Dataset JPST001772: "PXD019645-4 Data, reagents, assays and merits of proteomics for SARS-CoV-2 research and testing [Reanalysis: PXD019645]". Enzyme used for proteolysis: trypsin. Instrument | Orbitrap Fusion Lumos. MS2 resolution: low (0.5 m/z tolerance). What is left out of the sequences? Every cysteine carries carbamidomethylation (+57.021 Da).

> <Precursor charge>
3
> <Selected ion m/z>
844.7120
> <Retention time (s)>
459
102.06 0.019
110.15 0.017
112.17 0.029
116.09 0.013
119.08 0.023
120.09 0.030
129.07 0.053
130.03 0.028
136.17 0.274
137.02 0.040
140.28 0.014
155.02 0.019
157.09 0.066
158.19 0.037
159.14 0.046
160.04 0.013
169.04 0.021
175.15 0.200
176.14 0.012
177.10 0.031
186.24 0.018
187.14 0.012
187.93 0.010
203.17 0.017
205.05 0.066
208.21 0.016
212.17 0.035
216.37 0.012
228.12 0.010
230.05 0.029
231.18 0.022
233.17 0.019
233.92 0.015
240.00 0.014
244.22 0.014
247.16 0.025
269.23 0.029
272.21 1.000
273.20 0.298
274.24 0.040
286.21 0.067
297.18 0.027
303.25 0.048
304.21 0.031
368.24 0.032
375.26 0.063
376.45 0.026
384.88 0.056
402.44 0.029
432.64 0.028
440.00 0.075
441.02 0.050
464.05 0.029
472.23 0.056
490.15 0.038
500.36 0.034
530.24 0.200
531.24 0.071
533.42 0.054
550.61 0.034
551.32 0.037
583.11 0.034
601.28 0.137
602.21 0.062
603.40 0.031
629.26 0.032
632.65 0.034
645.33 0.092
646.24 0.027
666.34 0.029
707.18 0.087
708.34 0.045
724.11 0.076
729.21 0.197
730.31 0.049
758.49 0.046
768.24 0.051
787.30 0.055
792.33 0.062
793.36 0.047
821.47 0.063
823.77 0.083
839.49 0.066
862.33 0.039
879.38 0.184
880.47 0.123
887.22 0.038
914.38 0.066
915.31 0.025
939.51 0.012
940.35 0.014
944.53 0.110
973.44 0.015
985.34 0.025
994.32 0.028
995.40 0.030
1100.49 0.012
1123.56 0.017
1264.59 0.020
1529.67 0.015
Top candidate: ERWEQGQADYM(ox)GADSFDNIKR
Match confidence: 99%
Modified residues: oxidation on M11; Chemical formula: C107H158N32O38S; Explained intensity: 38%; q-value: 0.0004; Order not fixed by the main ion series: E1-W3, G6-Q7, D9-A13, N18-I19
Fragment annotation:
120.09: F immonium
136.17: Y immonium
157.09: y1-H2O
159.14: W immonium
175.15: y1
303.25: y2
472.23: b3
530.24: y4
531.24: y4+i
601.28: b4
602.21: b4+i
645.33: y5
646.24: y5+i
729.21: b5
730.31: b5+i
768.24: b6-H2O
792.33: y6
879.38: y7
880.47: y7+i
914.38: b7
915.31: b7+i
944.53: b16²⁺
985.34: b8
994.32: y8